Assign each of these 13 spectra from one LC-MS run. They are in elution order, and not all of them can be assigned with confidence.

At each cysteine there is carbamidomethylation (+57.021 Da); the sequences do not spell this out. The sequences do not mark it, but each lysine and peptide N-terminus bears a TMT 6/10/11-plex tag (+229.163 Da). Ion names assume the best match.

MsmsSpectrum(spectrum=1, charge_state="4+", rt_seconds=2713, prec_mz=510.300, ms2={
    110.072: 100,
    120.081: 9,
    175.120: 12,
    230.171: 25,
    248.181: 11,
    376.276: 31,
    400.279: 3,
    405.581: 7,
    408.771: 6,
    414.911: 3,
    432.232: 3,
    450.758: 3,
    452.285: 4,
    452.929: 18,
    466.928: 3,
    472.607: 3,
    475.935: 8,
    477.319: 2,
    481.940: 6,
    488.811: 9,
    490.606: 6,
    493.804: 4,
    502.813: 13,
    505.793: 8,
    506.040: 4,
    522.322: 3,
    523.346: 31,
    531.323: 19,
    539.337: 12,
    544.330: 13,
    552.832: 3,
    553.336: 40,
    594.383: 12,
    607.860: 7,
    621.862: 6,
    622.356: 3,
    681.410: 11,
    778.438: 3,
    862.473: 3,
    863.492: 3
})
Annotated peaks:
- 376.276: y1 +K
- 523.346: y2 +F
- 594.383: y3 +A
- 681.410: y4 +S
- 408.771: b3 2+ +KTQ
- 452.285: b4 2+ +S
- 502.813: b5 2+ +T
- 553.336: b6 2+ +T
- 621.862: b7 2+ +H
- 414.911: b7 3+
- 452.929: b8 3+ +N
- 481.940: b9 3+ +S
- 778.438: y5-NH3
- 493.804: b5-H2O 2+
- 544.330: b6-H2O 2+
- 505.793: precursor-NH3 4+
- 110.072: imm(H)
- 120.081: imm(F)
- 230.171: cleaved tag
- 506.040: precursor-NH3 4+ 13C
Putative peptide: KTQSTTHNSAFK isolated at M+1 (99%)
Theoretical neutral mass: 2036.1623 Da | Protein's organism: Felis catus | Precursor neutral mass: 2037.171 Da (M+1 peak) | Order not shown by the fragments: K1-Q3

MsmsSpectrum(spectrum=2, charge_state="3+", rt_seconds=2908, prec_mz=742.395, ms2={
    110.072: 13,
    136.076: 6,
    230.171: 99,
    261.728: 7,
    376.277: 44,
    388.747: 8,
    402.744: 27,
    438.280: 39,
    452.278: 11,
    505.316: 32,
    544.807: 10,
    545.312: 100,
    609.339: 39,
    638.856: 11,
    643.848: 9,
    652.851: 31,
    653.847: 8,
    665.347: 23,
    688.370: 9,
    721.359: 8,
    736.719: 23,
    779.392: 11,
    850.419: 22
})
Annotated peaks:
- 376.277: y1 +K
- 505.316: y2 +E
- 665.347: y3 +C
- 779.392: y4 +N
- 850.419: y5 +A
- 402.744: b3 2+ +KGC
- 452.278: b4 2+ +V
- 545.312: b6 2+ +AD
- 609.339: b7 2+ +Q
- 652.851: b8 2+ +S
- 688.370: b9 2+ +A
- 643.848: b8-H2O 2+
- 736.719: precursor-NH3 3+
- 230.171: cleaved tag
Putative peptide: KGCVADQSAANCEK (99%)
Theoretical neutral mass: 2224.1549 Da | Protein's organism: Felis catus | Precursor neutral mass: 2224.163 Da | Peptide ends: one end was not made by the enzyme | Order not shown by the fragments: K1-C3, A5-D6

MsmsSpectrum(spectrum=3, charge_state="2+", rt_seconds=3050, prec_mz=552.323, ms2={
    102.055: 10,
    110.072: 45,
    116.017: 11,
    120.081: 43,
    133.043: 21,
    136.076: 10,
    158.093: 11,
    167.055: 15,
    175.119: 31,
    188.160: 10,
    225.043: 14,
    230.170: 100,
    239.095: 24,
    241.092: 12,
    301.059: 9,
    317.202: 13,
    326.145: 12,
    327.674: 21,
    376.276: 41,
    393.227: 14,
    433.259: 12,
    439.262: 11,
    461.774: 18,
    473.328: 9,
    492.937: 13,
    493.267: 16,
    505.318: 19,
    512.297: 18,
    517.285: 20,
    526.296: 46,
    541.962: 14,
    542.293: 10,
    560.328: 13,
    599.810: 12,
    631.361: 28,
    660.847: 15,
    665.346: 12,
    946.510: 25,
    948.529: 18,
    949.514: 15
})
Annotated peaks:
- 175.119: y1 +R
- 317.202: b1 +S
- 560.328: b4 +VSG
- 631.361: b5 +A
- 158.093: y1-NH3
- 230.170: cleaved tag
Putative peptide: SVSGALGQR (75%) or other (25%)
Precursor neutral mass: 1102.631 Da

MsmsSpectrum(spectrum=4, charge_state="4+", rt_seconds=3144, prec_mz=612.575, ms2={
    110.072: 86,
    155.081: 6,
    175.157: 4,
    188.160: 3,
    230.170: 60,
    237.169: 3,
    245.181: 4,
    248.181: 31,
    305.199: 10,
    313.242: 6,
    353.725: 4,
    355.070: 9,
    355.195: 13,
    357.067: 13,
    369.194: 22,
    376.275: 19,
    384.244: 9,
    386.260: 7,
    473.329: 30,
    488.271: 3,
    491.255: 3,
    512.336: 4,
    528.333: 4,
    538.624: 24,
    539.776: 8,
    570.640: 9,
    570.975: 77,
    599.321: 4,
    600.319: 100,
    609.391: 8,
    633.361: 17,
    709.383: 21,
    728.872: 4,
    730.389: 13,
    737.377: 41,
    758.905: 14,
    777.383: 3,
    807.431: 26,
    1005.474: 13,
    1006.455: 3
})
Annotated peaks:
- 376.275: y1 +K
- 473.329: y2 +P
- 237.169: y2 2+
- 807.431: y13 2+
- 538.624: y13 3+
- 491.255: b2 +TC
- 737.377: b12 2+
- 633.361: y10-H2O 2+
- 728.872: b12-NH3 2+
- 230.170: cleaved tag
Putative peptide: TCSAIACGIPGRDGRDGPK isolated at M+1 (40%) or other (60%)
Precursor neutral mass: 2446.271 Da (M+1 peak)

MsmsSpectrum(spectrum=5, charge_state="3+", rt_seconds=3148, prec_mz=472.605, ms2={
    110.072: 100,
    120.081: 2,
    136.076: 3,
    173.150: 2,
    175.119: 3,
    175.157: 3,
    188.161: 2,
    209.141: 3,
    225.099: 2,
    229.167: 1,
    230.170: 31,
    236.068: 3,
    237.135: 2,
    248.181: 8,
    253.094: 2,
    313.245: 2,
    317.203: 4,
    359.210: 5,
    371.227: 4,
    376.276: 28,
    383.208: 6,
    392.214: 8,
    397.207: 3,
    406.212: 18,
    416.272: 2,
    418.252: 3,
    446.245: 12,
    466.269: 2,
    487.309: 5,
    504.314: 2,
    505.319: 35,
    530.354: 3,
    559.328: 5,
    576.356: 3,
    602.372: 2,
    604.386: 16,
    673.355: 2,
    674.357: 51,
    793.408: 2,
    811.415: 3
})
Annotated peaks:
- 376.276: y1 +K
- 505.319: y2 +E
- 604.386: y3 +V
- 371.227: y4 2+ +H
- 317.203: b1 +S
- 446.245: b2 +E
- 559.328: b3 +L
- 674.357: b4 +D
- 811.415: b5 +H
- 406.212: b5 2+
- 487.309: y2-H2O
- 793.408: b5-H2O
- 397.207: b5-H2O 2+
- 418.252: a2
- 466.269: precursor-H2O 3+
- 209.141: internal-HV-CO
- 225.099: internal-DH-CO
- 237.135: internal-HV
- 253.094: internal-DH
- 110.072: imm(H)
- 230.170: cleaved tag
Putative peptide: SELDHVEK isolated at M+1 (99%)
Theoretical neutral mass: 1413.7869 Da | Protein's organism: Felis catus | Precursor neutral mass: 1414.793 Da (M+1 peak) | Order not shown by the fragments: none

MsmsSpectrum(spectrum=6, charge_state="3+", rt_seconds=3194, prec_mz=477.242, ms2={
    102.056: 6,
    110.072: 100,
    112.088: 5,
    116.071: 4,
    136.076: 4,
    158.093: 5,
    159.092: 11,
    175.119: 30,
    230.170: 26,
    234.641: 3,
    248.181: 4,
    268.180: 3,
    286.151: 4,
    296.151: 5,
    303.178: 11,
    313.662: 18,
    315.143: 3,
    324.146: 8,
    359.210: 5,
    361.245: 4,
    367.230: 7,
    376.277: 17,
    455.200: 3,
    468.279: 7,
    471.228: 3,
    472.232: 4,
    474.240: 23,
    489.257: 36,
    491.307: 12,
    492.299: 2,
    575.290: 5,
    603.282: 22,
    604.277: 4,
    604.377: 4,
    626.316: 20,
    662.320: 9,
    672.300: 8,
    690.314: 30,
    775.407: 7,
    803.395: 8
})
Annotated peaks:
- 175.119: y1 +R
- 303.178: y2 +Q
- 489.257: y3 +W
- 626.316: y4 +H
- 313.662: y4 2+
- 359.210: b1 +E
- 474.240: b2 +D
- 603.282: b3 +E
- 690.314: b4 +S
- 803.395: b5 +I
- 158.093: y1-NH3
- 286.151: y2-NH3
- 472.232: y3-NH3
- 672.300: b4-H2O
- 575.290: a3
- 662.320: a4
- 775.407: a5
- 471.228: precursor-NH3 3+
- 296.151: internal-HW-CO
- 315.143: internal-WQ
- 324.146: internal-HW
- 102.056: imm(E)
- 110.072: imm(H)
- 112.088: imm(R-NH3)
- 159.092: imm(W)
- 230.170: cleaved tag
Putative peptide: EDESIHWQR isolated at M+1 (90%)
Theoretical neutral mass: 1427.6996 Da | Precursor neutral mass: 1428.704 Da (M+1 peak) | Order not shown by the fragments: none

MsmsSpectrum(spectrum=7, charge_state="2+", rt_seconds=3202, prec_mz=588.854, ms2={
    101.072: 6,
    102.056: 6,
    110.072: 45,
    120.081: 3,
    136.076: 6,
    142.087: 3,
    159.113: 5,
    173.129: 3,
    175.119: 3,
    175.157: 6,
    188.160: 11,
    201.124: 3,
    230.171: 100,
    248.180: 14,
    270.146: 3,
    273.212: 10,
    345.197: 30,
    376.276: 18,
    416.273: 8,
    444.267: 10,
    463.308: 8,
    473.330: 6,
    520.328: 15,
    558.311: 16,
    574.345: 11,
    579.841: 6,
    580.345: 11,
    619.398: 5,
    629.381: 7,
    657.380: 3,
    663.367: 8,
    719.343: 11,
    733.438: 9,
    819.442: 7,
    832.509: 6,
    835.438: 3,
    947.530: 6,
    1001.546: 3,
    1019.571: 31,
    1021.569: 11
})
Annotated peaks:
- 376.276: y1 +K
- 463.308: y2 +S
- 520.328: y3 +G
- 619.398: y4 +V
- 558.311: b3 +AQ(deam)Q
- 657.380: b4 +V
- 273.212: a1
- 629.381: a4
- 579.841: precursor-H2O 2+
- 580.345: precursor-NH3 2+
- 101.072: imm(Q)
- 230.171: cleaved tag
Putative peptide: AQ(deam)QVGSK (50%) or AQQ(deam)VGSK (45%)
Positional isomers that this scan does not fully resolve.
Protein's organism: Felis catus | Precursor neutral mass: 1175.693 Da

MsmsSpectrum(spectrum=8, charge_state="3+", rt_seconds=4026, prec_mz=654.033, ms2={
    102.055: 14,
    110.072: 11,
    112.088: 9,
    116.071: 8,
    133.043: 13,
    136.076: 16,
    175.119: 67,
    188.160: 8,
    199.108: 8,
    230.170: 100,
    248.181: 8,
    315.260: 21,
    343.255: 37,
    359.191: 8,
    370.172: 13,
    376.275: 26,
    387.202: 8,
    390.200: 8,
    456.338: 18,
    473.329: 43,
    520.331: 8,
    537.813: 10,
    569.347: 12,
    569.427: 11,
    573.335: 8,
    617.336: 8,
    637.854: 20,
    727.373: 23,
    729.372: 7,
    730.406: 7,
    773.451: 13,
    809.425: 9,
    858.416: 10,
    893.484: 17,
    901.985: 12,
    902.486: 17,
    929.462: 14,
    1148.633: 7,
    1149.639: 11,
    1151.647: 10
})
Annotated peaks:
- 175.119: y1 +R
- 387.202: y3 +PD
- 727.373: y7
- 343.255: b1 +L
- 456.338: b2 +L
- 569.427: b3 +I
- 370.172: y3-NH3
- 315.260: a1
- 112.088: imm(R-NH3)
- 136.076: imm(Y)
- 230.170: cleaved tag
Putative peptide: LLIYGNGNRPSGVPDR isolated at M+3 (35%) or LLIYGN(deam)GNRPSGVPDR isolated at M+2 (30%) or LLIYGNGN(deam)RPSGVPDR isolated at M+2 (10%) or other (25%)
The extra dalton could be deamidation or an isotope peak.
Precursor neutral mass: 1959.077 Da (M+3 peak)

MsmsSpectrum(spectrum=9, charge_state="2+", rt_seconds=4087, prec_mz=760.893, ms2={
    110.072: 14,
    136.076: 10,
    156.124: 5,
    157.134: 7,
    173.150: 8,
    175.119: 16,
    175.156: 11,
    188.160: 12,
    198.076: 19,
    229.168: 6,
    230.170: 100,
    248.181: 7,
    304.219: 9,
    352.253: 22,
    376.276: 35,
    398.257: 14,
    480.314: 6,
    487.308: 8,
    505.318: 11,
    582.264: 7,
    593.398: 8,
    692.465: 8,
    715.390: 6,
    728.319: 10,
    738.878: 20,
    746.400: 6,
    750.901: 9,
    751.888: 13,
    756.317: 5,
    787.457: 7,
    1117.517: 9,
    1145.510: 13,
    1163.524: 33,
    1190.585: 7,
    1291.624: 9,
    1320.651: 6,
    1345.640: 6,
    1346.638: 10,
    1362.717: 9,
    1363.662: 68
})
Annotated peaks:
- 376.276: y1 +K
- 505.318: y2 +E
- 756.317: b4
- 1145.510: b7 +LFE
- 487.308: y2-H2O
- 728.319: a4
- 1117.517: a7
- 751.888: precursor-H2O 2+
- 230.170: cleaved tag
Putative peptide: TNCELFEK + a sodium ion in place of a proton (+21.982 Da) (site open) (90%)
Protein's organism: Felis catus | Precursor neutral mass: 1519.771 Da

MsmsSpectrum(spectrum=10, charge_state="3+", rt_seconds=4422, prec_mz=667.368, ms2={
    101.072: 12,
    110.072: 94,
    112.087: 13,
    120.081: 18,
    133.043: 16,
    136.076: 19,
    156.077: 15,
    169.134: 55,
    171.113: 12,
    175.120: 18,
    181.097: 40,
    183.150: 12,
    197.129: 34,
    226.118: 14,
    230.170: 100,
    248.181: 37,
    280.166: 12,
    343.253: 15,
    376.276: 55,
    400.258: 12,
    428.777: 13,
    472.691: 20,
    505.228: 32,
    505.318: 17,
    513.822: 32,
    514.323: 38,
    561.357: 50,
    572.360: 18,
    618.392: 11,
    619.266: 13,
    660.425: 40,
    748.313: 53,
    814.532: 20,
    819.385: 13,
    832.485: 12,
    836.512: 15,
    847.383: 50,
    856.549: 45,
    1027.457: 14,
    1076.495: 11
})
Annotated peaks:
- 376.276: y1 +K
- 561.357: y3 +GQ
- 660.425: y4 +V
- 856.549: y6 +PV
- 428.777: y6 2+
- 505.228: b2 +CN(deam)
- 619.266: b3 +N
- 748.313: b4 +E
- 847.383: b5 +V
- 819.385: a5
- 101.072: imm(Q)
- 133.043: imm(C(cam))
- 230.170: cleaved tag
Putative peptide: CN(deam)NEVPTVPVVGQK (95%)
Theoretical neutral mass: 1999.0814 Da | Protein's organism: Felis catus | Precursor neutral mass: 1999.082 Da | Order not shown by the fragments: C1-N2, P6-V8, P9-V10, G12-Q13

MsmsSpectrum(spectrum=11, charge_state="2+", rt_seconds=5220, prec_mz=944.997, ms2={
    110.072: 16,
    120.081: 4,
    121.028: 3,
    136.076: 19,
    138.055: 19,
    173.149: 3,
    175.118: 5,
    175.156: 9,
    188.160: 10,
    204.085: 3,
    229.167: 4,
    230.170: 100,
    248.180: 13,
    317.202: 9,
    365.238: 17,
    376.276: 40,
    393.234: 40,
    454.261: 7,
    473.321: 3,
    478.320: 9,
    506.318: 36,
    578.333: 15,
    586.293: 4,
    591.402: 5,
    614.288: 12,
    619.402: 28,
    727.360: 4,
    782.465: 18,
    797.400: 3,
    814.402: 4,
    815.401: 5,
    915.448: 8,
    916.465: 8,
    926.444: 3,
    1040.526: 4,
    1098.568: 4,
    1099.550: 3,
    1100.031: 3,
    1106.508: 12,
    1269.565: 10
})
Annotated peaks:
- 376.276: y1 +K
- 578.333: y3 +SD
- 393.234: b1 +Y
- 506.318: b2 +L
- 619.402: b3 +L
- 782.465: b4 +Y
- 365.238: a1
- 478.320: a2
- 591.402: a3
- 136.076: imm(Y)
- 230.170: cleaved tag
Putative peptide: YLLYYYSDSDK isolated at M+1 (99%)
Theoretical neutral mass: 1886.9708 Da | Precursor neutral mass: 1887.979 Da (M+1 peak) | Order not shown by the fragments: Y5-D8, S9-D10

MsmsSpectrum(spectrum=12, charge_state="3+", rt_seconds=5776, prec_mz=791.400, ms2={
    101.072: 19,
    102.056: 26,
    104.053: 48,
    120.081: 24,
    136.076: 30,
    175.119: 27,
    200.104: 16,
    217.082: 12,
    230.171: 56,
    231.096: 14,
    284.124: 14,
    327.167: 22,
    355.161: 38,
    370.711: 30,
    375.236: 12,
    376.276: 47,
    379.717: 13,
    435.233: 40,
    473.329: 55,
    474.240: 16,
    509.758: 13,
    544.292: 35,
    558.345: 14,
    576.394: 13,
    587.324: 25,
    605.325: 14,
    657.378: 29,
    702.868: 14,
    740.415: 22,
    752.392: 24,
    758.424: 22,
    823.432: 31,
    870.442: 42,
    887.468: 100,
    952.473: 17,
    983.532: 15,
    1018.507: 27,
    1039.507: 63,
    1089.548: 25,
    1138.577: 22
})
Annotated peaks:
- 175.119: y1 +R
- 375.236: y3 +TV
- 605.325: y5 +TE
- 752.392: y6 +F
- 823.432: y7 +A
- 952.473: y8 +E
- 1039.507: y9 +S
- 1138.577: y10 +V
- 544.292: b3 +GQE
- 657.378: b4 +L
- 758.424: b5 +T
- 887.468: b6 +E
- 740.415: b5-H2O
- 870.442: b6-NH3
- 200.104: internal-AQ
- 217.082: internal-SE
- 231.096: internal-TE
- 101.072: imm(Q)
- 102.056: imm(E)
- 104.053: imm(M)
- 120.081: imm(F)
- 230.171: cleaved tag
Putative peptide: GQELTEM(ox)AQVSEAFTETVR isolated at M+1 (98%)
Theoretical neutral mass: 2370.1576 Da | Protein's organism: Felis catus | Precursor neutral mass: 2371.178 Da (M+1 peak) | Order not shown by the fragments: G1-E3, M7-Q9, T15-E16, T17-V18

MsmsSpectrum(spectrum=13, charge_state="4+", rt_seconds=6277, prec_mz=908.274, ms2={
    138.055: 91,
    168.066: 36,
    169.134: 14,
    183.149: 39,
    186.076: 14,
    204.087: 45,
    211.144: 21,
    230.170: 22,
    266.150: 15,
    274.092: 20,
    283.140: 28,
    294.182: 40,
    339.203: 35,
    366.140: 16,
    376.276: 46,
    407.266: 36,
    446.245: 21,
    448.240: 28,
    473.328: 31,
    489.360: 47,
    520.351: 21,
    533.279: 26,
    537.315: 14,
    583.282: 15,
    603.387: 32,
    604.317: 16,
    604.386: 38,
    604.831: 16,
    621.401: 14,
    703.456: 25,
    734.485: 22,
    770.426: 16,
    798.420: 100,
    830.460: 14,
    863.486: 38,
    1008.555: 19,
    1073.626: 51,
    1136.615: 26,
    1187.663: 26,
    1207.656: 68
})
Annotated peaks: none made
Putative peptide: no confident match
Precursor neutral mass: 3629.067 Da

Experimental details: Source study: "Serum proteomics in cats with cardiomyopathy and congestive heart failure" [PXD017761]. The material is from Felis catus. Conditions of this sample: material: serum. The proteins underwent trypsin digestion. The mass spectrometer was Q Exactive.